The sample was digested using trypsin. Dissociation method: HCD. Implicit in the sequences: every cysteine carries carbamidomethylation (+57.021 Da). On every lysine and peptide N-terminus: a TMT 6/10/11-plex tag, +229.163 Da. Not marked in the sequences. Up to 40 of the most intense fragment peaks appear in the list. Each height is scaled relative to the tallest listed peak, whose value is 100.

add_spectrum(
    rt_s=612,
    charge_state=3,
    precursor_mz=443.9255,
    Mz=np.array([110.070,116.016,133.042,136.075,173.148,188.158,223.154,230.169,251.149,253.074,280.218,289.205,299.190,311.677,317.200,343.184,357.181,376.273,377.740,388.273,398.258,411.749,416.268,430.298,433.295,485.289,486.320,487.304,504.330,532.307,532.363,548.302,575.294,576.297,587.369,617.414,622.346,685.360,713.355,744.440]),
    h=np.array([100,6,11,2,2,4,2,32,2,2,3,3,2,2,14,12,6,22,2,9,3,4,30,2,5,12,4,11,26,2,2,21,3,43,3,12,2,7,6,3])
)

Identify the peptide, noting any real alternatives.
SVCHLQK
Estimated probability: 99%

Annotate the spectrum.
110.070 is imm. H | 133.042 is imm. C(cam) | 223.154 is int HL-CO | 230.169 is tag ion | 251.149 is int HL | 289.205 is a1 | 317.200 is b1 | 357.181 is b4++ | 376.273 is y1 | 377.740 is y4++ | 388.273 is a2 | 398.258 is b2-H2O | 416.268 is b2 | 486.320 is y2-H2O | 487.304 is y2-NH3 | 504.330 is y2 | 548.302 is a3 | 576.297 is b3 | 617.414 is y3 | 685.360 is a4 | 713.355 is b4